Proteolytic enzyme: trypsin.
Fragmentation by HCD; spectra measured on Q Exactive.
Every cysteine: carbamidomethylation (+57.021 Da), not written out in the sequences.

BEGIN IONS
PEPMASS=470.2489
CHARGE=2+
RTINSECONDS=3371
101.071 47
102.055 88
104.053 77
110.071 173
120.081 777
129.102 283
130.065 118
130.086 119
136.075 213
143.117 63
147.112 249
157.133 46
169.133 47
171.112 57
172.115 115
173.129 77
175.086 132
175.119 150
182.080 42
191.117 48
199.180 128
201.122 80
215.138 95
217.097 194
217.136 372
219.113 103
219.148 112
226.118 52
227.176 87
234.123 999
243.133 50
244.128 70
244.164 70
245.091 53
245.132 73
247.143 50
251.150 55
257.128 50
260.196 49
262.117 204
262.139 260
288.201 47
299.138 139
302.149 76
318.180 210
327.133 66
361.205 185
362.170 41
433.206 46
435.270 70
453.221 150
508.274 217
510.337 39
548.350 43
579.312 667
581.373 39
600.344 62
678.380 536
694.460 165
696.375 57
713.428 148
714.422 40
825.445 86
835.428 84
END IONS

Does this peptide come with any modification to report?
No, there is none to report.

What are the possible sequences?
NFVAFVDK (prob. 0.99)

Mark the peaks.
{"imm(F)": 120.08, "y1-H2O+": 129.10, "y1-NH3+": 130.09, "VA-CO internal": 143.12, "y1+": 147.11, "VA internal": 171.11, "AF-CO internal": 191.12, "AF internal": 219.11, "FV-CO internal": 219.15, "a2+": 234.12, "y2-H2O+": 244.13, "b2-NH3+": 245.09, "FV internal": 247.14, "b2+": 262.12, "y2+": 262.14, "FVA internal": 318.18, "y3+": 361.21, "FVD internal": 362.17, "AFVD internal": 433.21, "y4+": 508.27, "y5+": 579.31, "y6+": 678.38, "y7+": 825.45}